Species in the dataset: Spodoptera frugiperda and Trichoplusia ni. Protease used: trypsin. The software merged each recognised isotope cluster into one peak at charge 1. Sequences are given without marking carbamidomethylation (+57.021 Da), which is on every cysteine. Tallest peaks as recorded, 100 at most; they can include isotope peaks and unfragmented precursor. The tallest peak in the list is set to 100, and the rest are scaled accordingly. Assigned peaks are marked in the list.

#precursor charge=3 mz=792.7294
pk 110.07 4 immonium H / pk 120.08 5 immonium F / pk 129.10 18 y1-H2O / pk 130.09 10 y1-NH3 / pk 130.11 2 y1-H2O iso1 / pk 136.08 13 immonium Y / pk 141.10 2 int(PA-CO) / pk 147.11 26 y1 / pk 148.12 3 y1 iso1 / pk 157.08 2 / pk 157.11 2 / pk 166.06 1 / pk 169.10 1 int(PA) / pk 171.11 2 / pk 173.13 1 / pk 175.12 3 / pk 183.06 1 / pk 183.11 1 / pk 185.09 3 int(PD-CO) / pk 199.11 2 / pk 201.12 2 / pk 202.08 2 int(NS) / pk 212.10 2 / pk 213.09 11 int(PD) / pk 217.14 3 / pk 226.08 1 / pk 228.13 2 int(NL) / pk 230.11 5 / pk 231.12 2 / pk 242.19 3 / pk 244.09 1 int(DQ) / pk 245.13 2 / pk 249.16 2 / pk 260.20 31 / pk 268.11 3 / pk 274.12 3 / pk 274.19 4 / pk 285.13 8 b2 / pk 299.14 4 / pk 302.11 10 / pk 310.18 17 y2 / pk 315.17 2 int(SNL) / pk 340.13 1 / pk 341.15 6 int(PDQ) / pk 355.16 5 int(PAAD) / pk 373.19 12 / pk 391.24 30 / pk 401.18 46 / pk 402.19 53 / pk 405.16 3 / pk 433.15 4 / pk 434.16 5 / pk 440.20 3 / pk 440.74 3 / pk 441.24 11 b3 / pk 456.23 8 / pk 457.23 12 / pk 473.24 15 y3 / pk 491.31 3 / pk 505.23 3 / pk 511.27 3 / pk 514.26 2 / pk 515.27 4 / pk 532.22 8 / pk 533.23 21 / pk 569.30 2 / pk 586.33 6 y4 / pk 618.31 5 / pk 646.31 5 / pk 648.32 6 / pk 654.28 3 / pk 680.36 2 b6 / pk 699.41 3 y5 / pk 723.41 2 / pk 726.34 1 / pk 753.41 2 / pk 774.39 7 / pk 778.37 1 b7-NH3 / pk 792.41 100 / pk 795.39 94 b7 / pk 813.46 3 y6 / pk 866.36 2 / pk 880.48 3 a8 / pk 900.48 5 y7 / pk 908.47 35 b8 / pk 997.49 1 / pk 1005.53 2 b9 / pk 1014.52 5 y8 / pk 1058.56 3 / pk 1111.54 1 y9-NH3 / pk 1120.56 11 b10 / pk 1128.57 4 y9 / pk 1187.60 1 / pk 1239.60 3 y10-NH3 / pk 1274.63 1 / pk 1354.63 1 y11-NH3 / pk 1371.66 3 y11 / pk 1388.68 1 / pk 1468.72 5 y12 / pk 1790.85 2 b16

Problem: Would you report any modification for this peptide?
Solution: No.

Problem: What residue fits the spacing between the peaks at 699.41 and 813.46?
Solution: The peaks are 114.05 apart, matching asparagine (N) with residue mass 114.04.

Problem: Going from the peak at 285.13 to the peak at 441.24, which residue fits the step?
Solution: They sit 156.11 apart, and that matches arginine (R) (residue mass 156.10).

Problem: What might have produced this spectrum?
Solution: FHRPAADLPDQNNSNLLYYK
Confidence in the match: secure

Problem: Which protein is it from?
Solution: Nuclear pore complex protein Nup205 (LOC118262744, A0A9R0CV45, Spodoptera frugiperda), residues 1675 to 1694 (shared; other genes: 2).

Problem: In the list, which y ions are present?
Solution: y1, y2, y3, y4, y5, y6, y7, y8, y9, y11 and y12.

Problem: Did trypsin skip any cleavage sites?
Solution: None were missed.